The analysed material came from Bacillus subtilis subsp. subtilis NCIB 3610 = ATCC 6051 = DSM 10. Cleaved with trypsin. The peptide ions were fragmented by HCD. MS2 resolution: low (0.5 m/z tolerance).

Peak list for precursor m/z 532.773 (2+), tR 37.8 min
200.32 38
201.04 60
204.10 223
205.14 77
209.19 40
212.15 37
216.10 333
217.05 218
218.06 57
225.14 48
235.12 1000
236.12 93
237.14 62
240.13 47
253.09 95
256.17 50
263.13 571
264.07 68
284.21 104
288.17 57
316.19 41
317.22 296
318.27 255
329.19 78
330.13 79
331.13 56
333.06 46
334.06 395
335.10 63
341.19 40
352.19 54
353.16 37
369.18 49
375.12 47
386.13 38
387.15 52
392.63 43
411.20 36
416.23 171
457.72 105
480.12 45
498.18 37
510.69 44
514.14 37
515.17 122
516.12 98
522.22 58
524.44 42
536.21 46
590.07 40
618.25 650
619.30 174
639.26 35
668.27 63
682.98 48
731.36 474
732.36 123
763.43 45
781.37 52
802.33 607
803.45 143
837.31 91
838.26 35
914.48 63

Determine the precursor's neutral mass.
1063.531 Da = 2 × (m/z − 1.00728).

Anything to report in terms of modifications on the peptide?
Negative.

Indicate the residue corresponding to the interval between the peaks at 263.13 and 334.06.
That is a gap of 70.93, so it matches alanine (A) (residue mass 71.04).

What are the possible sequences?
1. DFALSDQIR - 99%

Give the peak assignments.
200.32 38 [unassigned]
201.04 60 [unassigned]
204.10 223 [unassigned]
205.14 77 [unassigned]
209.19 40 [unassigned]
212.15 37 [unassigned]
216.10 333 [unassigned]
217.05 218 [unassigned]
218.06 57 [unassigned]
225.14 48 [unassigned]
235.12 1000 [a2+]
236.12 93 [unassigned]
237.14 62 [unassigned]
240.13 47 [unassigned]
253.09 95 [unassigned]
256.17 50 [unassigned]
263.13 571 [b2+]
264.07 68 [unassigned]
284.21 104 [unassigned]
288.17 57 [y2+]
316.19 41 [unassigned]
317.22 296 [unassigned]
318.27 255 [unassigned]
329.19 78 [unassigned]
330.13 79 [unassigned]
331.13 56 [unassigned]
333.06 46 [unassigned]
334.06 395 [b3+]
335.10 63 [unassigned]
341.19 40 [unassigned]
352.19 54 [unassigned]
353.16 37 [unassigned]
369.18 49 [unassigned]
375.12 47 [unassigned]
386.13 38 [unassigned]
387.15 52 [unassigned]
392.63 43 [unassigned]
411.20 36 [unassigned]
416.23 171 [y3+]
457.72 105 [unassigned]
480.12 45 [unassigned]
498.18 37 [unassigned]
510.69 44 [unassigned]
514.14 37 [unassigned]
515.17 122 [unassigned]
516.12 98 [unassigned]
522.22 58 [unassigned]
524.44 42 [unassigned]
536.21 46 [unassigned]
590.07 40 [unassigned]
618.25 650 [y5+]
619.30 174 [y5+ isotope]
639.26 35 [unassigned]
668.27 63 [unassigned]
682.98 48 [unassigned]
731.36 474 [y6+]
732.36 123 [y6+ isotope]
763.43 45 [unassigned]
781.37 52 [unassigned]
802.33 607 [y7+]
803.45 143 [y7+ isotope]
837.31 91 [unassigned]
838.26 35 [unassigned]
914.48 63 [unassigned]

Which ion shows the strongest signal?
The peak at m/z 235.12 belongs to a2+, i.e. the first 2 residues (DF), charge 1+, minus CO.